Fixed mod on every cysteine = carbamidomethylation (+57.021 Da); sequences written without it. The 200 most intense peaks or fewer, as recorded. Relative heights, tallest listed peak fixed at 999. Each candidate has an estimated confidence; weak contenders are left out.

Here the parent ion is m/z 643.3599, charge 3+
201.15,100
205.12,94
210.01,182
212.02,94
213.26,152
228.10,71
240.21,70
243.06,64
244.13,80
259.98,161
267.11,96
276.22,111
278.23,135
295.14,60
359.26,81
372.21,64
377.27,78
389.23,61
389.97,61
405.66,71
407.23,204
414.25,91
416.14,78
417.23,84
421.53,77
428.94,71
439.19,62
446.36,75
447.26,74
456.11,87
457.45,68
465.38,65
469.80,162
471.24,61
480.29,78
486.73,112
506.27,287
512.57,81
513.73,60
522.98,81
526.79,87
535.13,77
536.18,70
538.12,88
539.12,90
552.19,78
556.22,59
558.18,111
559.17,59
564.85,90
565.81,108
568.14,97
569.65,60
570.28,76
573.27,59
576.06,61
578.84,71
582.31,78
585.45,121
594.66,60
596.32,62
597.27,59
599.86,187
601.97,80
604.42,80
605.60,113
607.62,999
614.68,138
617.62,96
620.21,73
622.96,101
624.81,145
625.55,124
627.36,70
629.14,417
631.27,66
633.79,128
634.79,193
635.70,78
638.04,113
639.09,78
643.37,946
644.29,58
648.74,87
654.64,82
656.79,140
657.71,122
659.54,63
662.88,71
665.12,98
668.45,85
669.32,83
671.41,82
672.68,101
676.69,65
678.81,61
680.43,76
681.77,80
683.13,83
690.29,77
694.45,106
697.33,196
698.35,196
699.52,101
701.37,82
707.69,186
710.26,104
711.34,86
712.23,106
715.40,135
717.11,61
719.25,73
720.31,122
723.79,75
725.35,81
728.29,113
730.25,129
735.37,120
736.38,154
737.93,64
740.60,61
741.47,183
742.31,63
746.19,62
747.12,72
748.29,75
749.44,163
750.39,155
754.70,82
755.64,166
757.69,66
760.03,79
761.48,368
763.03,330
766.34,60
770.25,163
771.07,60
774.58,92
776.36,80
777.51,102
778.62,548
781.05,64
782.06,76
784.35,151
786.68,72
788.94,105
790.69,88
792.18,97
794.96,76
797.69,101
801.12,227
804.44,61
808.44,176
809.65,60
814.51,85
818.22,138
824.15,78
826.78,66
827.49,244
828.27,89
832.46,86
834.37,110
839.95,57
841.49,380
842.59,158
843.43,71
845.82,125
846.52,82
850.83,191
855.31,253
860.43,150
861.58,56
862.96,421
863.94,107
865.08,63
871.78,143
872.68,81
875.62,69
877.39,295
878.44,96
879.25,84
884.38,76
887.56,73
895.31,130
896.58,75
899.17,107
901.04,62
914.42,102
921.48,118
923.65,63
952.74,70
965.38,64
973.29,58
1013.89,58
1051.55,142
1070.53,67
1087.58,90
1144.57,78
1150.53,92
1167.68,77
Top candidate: ALEDKNIGPLVK[+43.0058]TVMTR, 90%
PTMs: carbamylation on K12 | Molecular formula: C83H146N24O26S | Precursor mass error: +0.9 ppm | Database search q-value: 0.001 | Species: Caenorhabditis elegans | Measured neutral mass: 1927.058 Da | Order not fixed by the main ion series: A1-N6, T16-R17
Fragment matches: 607.62 is y(5)+; 778.62 is y(6)+; 629.14 is y(11)++; 841.49 is b(8)+; 761.48 is b(14)++; 877.39 is y(7)+ or b(16)++; 506.27 is y(4)+; 407.23 is y(3)+; 469.80 is b(9)++; 842.59 is b(8)+ iso1; 784.35 is b(7)+; 1051.55 is b(10)+; 276.22 is y(2)+; 712.23 is b(13)++; 1150.53 is b(11)+; 1087.58 is y(9)+; 671.41 is b(6)+

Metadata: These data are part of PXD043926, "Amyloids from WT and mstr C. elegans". Species sampled: Caenorhabditis elegans. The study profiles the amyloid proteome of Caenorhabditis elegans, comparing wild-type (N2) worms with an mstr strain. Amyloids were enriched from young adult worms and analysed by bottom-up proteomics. Recorded for this sample: strain: N2; genotype: wild type; material: whole worms; time: young adult; extract: amyloid enrichment (water-recovered, NaCl-precipitated insoluble fraction). Enzyme used for proteolysis: trypsin. Mass spectrometer Orbitrap Fusion Lumos, fragmentation HCD. Fragments were measured at unit resolution, so match them within 0.5 m/z.